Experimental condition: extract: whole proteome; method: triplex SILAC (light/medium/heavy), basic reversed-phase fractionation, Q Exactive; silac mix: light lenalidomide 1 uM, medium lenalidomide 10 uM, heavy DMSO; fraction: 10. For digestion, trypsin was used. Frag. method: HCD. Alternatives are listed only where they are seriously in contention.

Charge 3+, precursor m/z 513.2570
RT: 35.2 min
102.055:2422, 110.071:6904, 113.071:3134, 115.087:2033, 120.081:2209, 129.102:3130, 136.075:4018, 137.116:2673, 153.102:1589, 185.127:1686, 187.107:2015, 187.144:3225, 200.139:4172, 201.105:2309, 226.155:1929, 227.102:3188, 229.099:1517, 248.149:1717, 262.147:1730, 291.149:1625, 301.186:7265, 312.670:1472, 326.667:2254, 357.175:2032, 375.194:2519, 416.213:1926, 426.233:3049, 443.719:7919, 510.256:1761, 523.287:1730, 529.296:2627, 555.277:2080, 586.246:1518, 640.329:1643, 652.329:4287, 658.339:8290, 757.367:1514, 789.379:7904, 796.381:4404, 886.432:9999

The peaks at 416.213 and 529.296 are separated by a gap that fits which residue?
The step is 113.083; leucine or isoleucine (L/I) has residue mass 113.084 and matches it.

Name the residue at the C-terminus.
Lysine, K.

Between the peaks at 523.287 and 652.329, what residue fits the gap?
The separation is 129.042, consistent with glutamate (E) at residue mass 129.043.

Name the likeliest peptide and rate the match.
PKEAPEPMELDGPK (confidence 0.99)

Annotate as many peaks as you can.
[(301.186, "y(3)"), (416.213, "y(4)"), (529.296, "y(5)"), (658.339, "y(6)"), (789.379, "y(7)"), (886.432, "y(8)"), (443.719, "y(8) 2+"), (226.155, "b(2)"), (426.233, "b(4)"), (523.287, "b(5)"), (262.147, "b(5) 2+"), (652.329, "b(6)"), (326.667, "b(6) 2+"), (375.194, "b(7) 2+"), (129.102, "y(1)-H2O"), (640.329, "y(6)-H2O"), (201.105, "PM-CO internal"), (227.102, "PE internal"), (229.099, "PM internal"), (102.055, "immonium E")]

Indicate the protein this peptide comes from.
Signal transducer and activator of transcription 1-alpha/beta (STAT1, P42224), residues 684 to 697.

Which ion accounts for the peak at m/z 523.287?
m/z 523.287 is b(5): the first 5 residues (PKEAP), charge 1+.

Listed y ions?
y3, y4, y5, y6, y7 and y8.